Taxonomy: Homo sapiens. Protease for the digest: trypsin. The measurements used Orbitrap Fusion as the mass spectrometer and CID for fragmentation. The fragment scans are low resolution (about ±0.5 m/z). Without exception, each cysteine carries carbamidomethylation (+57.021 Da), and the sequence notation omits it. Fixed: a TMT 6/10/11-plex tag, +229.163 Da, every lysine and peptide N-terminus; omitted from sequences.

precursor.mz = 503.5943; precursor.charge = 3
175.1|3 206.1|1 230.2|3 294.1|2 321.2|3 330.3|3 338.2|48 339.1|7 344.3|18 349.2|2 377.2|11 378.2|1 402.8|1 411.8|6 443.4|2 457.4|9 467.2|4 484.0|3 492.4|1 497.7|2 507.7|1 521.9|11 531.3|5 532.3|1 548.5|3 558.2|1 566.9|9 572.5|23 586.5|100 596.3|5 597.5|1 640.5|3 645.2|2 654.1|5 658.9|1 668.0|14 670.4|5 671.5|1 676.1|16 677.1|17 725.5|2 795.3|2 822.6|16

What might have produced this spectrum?
FPGRPEEEYR
Estimated probability: 99%

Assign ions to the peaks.
* 175.1 = y1
* 338.2 = y2
* 467.2 = y3
* 596.3 = y4
* 411.8 = y6^2
* 566.9 = y9^2
* 377.2 = b1
* 531.3 = b3
* 344.3 = b4^2
* 457.4 = b6^2
* 521.9 = b7^2
* 586.5 = b8^2
* 668.0 = b9^2
* 321.2 = y2-NH3
* 670.4 = b4-NH3
* 349.2 = a1
* 497.7 = precursor-H2O^3
* 378.2 = b1 M+1
* 532.3 = b3 M+1
* 671.5 = b4-NH3 M+1

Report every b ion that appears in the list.
b1, b3, b4, b6, b7, b8 and b9.

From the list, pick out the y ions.
y1, y2, y3, y4, y6 and y9.

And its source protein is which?
ATP-binding cassette sub-family F member 3 (ABCF3, Q9NUQ8), residues 582 to 591.